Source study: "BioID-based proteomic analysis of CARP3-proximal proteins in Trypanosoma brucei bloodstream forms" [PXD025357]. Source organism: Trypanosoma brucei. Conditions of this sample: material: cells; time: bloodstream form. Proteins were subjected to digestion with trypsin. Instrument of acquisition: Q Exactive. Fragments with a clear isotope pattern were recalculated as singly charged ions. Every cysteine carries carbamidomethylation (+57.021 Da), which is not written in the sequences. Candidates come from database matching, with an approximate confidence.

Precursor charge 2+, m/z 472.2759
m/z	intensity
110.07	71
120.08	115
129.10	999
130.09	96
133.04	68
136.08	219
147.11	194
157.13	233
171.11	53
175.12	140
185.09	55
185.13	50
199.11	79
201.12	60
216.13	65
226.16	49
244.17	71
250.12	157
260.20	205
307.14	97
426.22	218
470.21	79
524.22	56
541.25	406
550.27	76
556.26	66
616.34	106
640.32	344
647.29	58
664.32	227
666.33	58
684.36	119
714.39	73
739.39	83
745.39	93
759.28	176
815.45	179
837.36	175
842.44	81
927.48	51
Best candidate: KPETIDLK - near certain
Calculated monoisotopic mass: 942.5386 Da | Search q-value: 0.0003 | From protein: Vacuolar import/degradation Vid27 C-terminal domain-containing protein (Tb08.12O16.390, Q57YE9) | Measured neutral mass: 942.537 Da | Stretches of unproven order: E3-D6
Fragment ions: 129.10 y1-H2O, 260.20 y2, 147.11 y1, 815.45 y7, 684.36 b6, 130.09 y1-NH3, 226.16 b2